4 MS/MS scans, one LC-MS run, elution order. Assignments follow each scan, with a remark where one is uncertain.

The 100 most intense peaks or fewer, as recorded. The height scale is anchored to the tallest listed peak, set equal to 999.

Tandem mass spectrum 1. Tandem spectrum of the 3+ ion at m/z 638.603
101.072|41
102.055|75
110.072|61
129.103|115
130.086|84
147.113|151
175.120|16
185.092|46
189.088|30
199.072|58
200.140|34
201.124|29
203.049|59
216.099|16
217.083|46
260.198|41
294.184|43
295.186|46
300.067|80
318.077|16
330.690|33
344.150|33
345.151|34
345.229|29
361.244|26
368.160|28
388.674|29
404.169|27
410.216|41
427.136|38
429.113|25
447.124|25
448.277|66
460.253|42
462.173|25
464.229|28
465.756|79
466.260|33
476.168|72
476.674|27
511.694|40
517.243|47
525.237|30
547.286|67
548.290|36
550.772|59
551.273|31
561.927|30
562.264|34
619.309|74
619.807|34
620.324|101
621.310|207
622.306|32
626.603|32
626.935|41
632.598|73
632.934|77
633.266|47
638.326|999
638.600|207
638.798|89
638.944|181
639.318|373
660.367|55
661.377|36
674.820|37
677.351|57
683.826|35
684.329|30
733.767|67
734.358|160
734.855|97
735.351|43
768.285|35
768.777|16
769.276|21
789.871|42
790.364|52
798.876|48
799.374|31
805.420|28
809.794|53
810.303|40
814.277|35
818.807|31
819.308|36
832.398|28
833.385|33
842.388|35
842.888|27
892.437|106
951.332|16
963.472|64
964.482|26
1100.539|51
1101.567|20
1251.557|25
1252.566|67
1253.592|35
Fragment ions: y(1)+ +K = 147.113, y(2)+ +L = 260.198, y(3)+ +T = 361.244, y(4)+ +S = 448.277, y(6)+ +ND = 677.351, y(7)+ +Q = 805.420, y(8)+ +S = 892.437, y(9)+ +A = 963.472, y(10)+ +H = 1100.539, y(10)++ = 550.772, y(11)++ +H = 619.309, y(12)++ +E = 683.826, y(13)++ +T = 734.358, y(14)++ +E = 798.876, y(15)++ +S = 842.388, y(15)+++ = 561.927, b(3)+ +C(pyrocam)SS = 318.077, b(4)+ +E = 447.124, b(7)+ +TEH = 814.277, b(8)+ +H = 951.332, b(8)++ = 476.168, b(9)++ +A = 511.694, b(13)++ = 733.767, y(1)-H2O+ = 129.103, y(1)-NH3+ = 130.086, y(12)-H2O++ = 674.820, y(14)-H2O++ = 789.871, y(14)-NH3++ = 790.364, y(15)-H2O++ = 833.385, b(3)-H2O+ = 300.067, b(4)-H2O+ = 429.113, b(14)-H2O++ = 768.285, b(15)-H2O++ = 818.807, b(15)-NH3++ = 819.308, a(2)+ = 203.049, precursor-H2O+++ = 632.598, internal ST = 189.088, internal SE-H2O = 199.072, internal SQ = 216.099, internal SE = 217.083, internal TEH = 368.160, internal EHH = 404.169, immonium Q = 101.072, immonium E = 102.055, immonium H = 110.072, b(8)++ isotope = 476.674, y(10)++ isotope = 551.273, y(15)+++ isotope = 562.264, y(11)++ isotope = 619.807, precursor-H2O+++ isotope = 632.934, precursor-H2O+++ 2nd isotope = 633.266, y(12)++ isotope = 684.329, y(13)++ isotope = 734.855, y(13)++ 2nd isotope = 735.351, y(14)++ isotope = 799.374, y(15)++ isotope = 842.888, y(9)+ isotope = 964.482
Potential peptides:
#1 C(pyrocam)SSETEHHASQNDSTLK, 75%
Measured neutral mass: 1912.787 Da

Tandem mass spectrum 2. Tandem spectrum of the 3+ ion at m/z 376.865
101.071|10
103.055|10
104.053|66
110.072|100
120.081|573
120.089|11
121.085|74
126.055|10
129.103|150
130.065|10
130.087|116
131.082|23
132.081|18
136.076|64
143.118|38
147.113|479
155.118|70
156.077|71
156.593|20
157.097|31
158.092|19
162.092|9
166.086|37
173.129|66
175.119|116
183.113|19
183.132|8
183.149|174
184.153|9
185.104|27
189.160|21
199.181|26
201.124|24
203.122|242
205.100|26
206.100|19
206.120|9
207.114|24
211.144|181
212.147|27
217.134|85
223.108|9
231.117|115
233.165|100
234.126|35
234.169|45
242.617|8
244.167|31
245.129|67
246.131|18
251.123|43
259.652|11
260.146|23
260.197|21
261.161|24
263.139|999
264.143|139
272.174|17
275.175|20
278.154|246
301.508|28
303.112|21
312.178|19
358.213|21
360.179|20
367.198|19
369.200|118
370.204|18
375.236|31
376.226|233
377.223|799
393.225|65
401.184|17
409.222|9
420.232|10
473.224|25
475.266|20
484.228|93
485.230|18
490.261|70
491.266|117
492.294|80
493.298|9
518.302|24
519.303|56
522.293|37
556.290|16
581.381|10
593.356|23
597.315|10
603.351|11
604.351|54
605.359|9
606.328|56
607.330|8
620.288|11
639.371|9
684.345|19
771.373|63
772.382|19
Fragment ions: y(1)+ +R = 175.119, y(2)+ +H = 312.178, y(2)++ = 156.593, y(3)+ +G = 369.200, y(3)++ = 185.104, y(4)+ +D = 484.228, y(4)++ = 242.617, y(5)+ +L = 597.315, y(6)+ +S = 684.345, y(7)+ +S = 771.373, b(2)+ +PF = 245.129, b(3)+ +L = 358.213, y(1)-NH3+ = 158.092, a(2)+ = 217.134, immonium H = 110.072, immonium F = 120.081, immonium F isotope = 121.085, b(2)+ isotope = 246.131, y(3)+ isotope = 370.204, y(4)+ isotope = 485.230, y(7)+ isotope = 772.382
Potential peptides:
#1 PFLSSLDGHR, 95%
Protein: DDB1- and CUL4-associated factor 13 (DCAF13, Q5ZLK1)
Protein positions: 57-66
Measured neutral mass: 1127.573 Da
Order taken from the database: P1-F2

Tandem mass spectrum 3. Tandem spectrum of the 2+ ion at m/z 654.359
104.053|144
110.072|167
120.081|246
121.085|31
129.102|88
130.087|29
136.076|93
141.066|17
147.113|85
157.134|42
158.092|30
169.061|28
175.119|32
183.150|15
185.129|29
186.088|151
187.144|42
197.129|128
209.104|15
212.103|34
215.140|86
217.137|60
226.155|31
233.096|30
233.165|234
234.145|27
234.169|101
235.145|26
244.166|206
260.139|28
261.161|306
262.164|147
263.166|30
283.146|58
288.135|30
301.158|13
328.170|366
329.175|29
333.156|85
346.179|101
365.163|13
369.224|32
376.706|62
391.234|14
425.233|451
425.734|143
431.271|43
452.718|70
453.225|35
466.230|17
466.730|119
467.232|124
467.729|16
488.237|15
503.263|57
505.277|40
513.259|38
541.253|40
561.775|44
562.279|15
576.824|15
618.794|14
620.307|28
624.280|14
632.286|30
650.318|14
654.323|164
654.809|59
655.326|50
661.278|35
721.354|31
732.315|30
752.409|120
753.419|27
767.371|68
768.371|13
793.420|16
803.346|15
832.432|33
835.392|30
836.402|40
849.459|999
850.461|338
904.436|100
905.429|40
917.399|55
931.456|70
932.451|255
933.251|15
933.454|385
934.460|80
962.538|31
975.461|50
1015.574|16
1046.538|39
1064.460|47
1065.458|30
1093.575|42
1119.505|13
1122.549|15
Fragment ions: y(1)+ +R = 175.119, y(3)+ +PP = 369.224, y(7)+ = 752.409, y(7)++ = 376.706, y(8)+ +P = 849.459, y(8)++ = 425.233, y(9)+ +I = 962.538, y(10)+ +M = 1093.575, b(2)+ +IT = 215.140, b(3)+ +M = 346.179, y(1)-NH3+ = 158.092, y(8)-NH3+ = 832.432, b(2)-H2O+ = 197.129, b(3)-H2O+ = 328.170, b(8)-H2O+ = 793.420, a(2)+ = 187.144, immonium M = 104.053, b(3)-H2O+ isotope = 329.175, y(8)++ isotope = 425.734, y(7)+ isotope = 753.419, y(8)+ isotope = 850.461
Potential peptides:
#1 ITMIPPSAQPPR, 99%
Measured neutral mass: 1306.703 Da
Peptide ends: one end was not made by the enzyme
Order taken from the database: I1-T2, P6-Q9

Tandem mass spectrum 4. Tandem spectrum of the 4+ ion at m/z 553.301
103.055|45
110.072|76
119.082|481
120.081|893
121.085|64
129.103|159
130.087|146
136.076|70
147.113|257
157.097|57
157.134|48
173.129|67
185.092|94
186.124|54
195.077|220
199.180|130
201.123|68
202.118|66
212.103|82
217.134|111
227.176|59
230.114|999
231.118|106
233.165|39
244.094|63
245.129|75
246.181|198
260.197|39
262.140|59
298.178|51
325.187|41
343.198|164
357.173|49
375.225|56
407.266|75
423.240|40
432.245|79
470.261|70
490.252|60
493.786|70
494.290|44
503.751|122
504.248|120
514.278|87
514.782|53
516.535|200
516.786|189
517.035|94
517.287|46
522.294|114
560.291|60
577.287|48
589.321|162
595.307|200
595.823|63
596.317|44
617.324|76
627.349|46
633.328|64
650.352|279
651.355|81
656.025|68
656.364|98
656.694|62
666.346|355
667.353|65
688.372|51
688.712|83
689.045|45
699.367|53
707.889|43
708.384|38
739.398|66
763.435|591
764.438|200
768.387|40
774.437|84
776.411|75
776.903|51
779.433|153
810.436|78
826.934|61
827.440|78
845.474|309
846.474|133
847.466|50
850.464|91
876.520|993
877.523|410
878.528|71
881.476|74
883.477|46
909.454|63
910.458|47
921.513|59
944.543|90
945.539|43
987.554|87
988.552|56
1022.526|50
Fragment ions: y(1)+ +K = 147.113, y(2)+ +V = 246.181, y(3)+ +E = 375.225, y(4)+ +D = 490.252, y(5)+ +V = 589.321, y(6)+ +K(cam) = 774.437, y(7)+ +A = 845.474, y(7)++ = 423.240, y(8)+ +V = 944.543, y(13)++ = 776.411, y(14)++ +T = 826.934, y(15)++ +L = 883.477, y(17)+++ +SL = 656.025, y(18)+++ +P = 688.372, y(18)++++ = 516.535, b(2)+ +FP = 245.129, b(10)++ = 577.287, y(1)-H2O+ = 129.103, y(1)-NH3+ = 130.087, y(12)-NH3++ = 699.367, a(2)+ = 217.134, internal PSL = 298.178, immonium H = 110.072, immonium F = 120.081, immonium F isotope = 121.085, y(18)++++ isotope = 516.786, y(18)++++ 2nd isotope = 517.035, y(18)++++ 3rd isotope = 517.287, y(17)+++ isotope = 656.364, y(17)+++ 2nd isotope = 656.694, y(18)+++ isotope = 688.712, y(18)+++ 2nd isotope = 689.045, y(14)++ isotope = 827.440, y(7)+ isotope = 846.474, y(8)+ isotope = 945.539
Potential peptides:
#1 FPSLLTHNENLVAK(cam)VDEVK, 75%
Measured neutral mass: 2209.175 Da

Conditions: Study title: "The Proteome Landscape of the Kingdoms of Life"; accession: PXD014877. Sample conditions: organism: Gallus gallus; fraction: high-pH fraction 7. Digested with trypsin. Setup: Q Exactive, HCD.